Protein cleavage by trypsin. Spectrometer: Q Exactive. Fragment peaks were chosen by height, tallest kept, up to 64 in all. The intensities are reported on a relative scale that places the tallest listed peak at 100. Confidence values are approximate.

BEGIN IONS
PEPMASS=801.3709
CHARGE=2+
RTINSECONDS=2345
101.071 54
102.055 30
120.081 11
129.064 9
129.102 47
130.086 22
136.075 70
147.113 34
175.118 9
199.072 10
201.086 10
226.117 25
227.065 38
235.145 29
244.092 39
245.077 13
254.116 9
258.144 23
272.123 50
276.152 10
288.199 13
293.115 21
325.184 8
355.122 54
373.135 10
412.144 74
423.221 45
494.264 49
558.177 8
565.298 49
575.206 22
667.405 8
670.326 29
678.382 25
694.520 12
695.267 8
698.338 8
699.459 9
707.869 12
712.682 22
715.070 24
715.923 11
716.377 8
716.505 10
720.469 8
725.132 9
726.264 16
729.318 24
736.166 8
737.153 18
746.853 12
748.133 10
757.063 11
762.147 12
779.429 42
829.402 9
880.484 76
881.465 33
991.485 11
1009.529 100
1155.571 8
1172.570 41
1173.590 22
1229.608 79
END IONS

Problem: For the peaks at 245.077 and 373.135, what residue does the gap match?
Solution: Spacing 128.058 -> glutamine (Q), residue mass 128.059.

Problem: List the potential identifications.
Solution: EDQGYETTLAAFEK
Estimated confidence: high
Close rivals: none in contention

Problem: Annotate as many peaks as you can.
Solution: {"101.071": "imm. Q", "102.055": "a1+", "120.081": "imm. F", "129.102": "y1-H2O+", "130.086": "y1-NH3+", "136.075": "imm. Y", "147.113": "y1+", "227.065": "b2-H2O+", "244.092": "int(DQ)", "245.077": "b2+", "258.144": "y2-H2O+", "276.152": "y2+", "293.115": "int(YE)", "355.122": "b3-H2O+", "373.135": "b3+", "412.144": "b4-H2O+", "423.221": "y3+", "494.264": "y4+", "565.298": "y5+", "575.206": "b5-H2O+", "670.326": "y12-H2O++", "678.382": "y6+", "779.429": "y7+", "880.484": "y8+", "1009.529": "y9+", "1155.571": "y10-NH3+", "1172.570": "y10+", "1229.608": "y11+"}

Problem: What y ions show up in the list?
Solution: y1, y2, y3, y4, y5, y6, y7, y8, y9, y10 and y11.

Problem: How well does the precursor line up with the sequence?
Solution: The theoretical m/z is 801.3701, which gives an error of +1.0 ppm.

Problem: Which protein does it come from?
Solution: Glyoxal reductase (yvgN, O32210), residues 83 to 96.